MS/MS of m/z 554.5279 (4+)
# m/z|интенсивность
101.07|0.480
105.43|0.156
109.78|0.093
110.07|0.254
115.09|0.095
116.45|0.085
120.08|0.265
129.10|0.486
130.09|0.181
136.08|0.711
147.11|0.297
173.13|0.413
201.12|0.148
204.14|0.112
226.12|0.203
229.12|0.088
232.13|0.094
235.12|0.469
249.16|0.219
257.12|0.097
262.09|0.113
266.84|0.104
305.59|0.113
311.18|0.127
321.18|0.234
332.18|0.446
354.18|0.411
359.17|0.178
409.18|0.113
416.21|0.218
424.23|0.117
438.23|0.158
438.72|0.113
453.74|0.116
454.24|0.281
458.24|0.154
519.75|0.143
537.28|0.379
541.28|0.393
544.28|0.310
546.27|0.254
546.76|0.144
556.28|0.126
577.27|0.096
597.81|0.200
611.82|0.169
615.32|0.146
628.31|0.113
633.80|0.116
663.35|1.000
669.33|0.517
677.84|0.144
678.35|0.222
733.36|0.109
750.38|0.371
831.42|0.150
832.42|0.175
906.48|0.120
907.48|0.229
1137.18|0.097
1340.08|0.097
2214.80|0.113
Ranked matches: {"RSDGKPSFYALDQSPQQYK": "near certain"}
Modifications: none
Formula: C98H147N27O32
Calculated mass: 2214.0705 Da
Mass error: +5.4 ppm
Cleavages seen: 10 of 18
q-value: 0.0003
Protein: Aspartate--tRNA ligase, mitochondrial (MSD1, P15179)
Species: Saccharomyces cerevisiae
Peaks accounted for: y5 663.35, immonium Y 136.08, b12^2 669.33, y1-H2O 129.10, immonium Q 101.07, y5^2 332.18, PQQ internal 354.18, y6 750.38, b5 544.28, y1 147.11, immonium F 120.08, b10-H2O^2 546.27, b6^2 321.18, y1-NH3 130.09, b3 359.17, b11^2 611.82, y3 438.23, b10-NH3^2 546.76, b9^2 519.75, b13^2 733.36

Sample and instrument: The sample was taken from Saccharomyces cerevisiae. Conditions of this sample: material: mitochondria; genotype: wild type; method: Orbitrap Exploris 480, DDA positive mode. Digested with trypsin. Fragmented using HCD.